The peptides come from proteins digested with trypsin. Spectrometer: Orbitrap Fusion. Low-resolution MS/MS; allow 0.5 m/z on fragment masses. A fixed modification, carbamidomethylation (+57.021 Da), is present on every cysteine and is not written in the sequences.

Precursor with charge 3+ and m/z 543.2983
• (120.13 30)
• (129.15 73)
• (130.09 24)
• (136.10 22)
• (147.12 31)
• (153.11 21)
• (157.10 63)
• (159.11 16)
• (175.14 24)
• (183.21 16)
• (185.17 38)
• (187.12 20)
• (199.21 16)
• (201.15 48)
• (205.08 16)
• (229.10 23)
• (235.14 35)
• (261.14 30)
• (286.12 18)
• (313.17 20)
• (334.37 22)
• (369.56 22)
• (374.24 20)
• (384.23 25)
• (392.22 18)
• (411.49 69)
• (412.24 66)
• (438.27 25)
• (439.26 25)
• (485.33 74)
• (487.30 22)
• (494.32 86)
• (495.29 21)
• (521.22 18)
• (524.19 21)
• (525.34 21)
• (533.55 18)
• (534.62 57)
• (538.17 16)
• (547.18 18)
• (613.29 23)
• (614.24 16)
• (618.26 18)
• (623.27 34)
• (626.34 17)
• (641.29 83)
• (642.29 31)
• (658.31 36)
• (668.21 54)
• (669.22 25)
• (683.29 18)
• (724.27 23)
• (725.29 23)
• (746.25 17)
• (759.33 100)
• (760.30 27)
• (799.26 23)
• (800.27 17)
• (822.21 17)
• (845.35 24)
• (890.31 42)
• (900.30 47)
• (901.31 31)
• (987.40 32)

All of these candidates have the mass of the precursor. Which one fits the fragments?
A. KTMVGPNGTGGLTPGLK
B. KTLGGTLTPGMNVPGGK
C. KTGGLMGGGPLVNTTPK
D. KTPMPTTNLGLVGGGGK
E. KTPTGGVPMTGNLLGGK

E. Matches (b and y ions) = 4 for A, 5 for B, 7 for C, 4 for D and 12 for E.

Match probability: 99%
Marked peaks: y1 = 147.12, y3 = 261.14, y4 = 374.24, y5 = 487.30, y7 = 658.31, y8 = 759.33, y9 = 890.31, y10 = 987.40, y10++ = 494.32, b5 = 485.33, b7 = 641.29, b8++ = 369.56, y2-NH3 = 187.12, b6-H2O = 524.19, b7-H2O = 623.27, a7 = 613.29, b7 isotope = 642.29, y8 isotope = 760.30